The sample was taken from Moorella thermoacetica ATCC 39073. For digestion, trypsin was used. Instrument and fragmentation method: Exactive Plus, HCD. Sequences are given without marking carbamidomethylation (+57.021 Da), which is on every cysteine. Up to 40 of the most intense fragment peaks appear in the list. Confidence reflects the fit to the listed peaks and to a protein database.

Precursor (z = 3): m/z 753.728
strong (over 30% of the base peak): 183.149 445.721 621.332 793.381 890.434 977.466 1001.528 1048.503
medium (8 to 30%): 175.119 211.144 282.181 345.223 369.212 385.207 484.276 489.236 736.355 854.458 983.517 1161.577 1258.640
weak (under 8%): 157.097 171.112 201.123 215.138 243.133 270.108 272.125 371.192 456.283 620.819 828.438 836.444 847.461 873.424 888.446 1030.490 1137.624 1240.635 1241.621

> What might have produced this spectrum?
LGVDVIEAGFPIASPGDFEAVR - very high, 99%

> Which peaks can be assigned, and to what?
175.119 y1 | 345.223 y3 | 621.332 y5 | 736.355 y6 | 793.381 y7 | 890.434 y8 | 445.721 y8²⁺ | 977.466 y9 | 489.236 y9²⁺ | 1048.503 y10 | 1161.577 y11 | 1258.640 y12 | 888.446 y17²⁺ | 171.112 b2 | 385.207 b4 | 484.276 b5 | 854.458 b9 | 1001.528 b10 | 1030.490 y10-H2O | 1240.635 y12-H2O | 1241.621 y12-NH3 | 620.819 y12-H2O²⁺ | 836.444 b9-H2O | 983.517 b10-H2O | 456.283 a5 | 157.097 int. GV | 183.149 int. PI-CO | 211.144 int. PI | 215.138 int. IE-CO | 243.133 int. IE | 270.108 int. PGD | 272.125 int. GVD | 282.181 int. PIA | 369.212 int. PIAS | 371.192 int. GVDV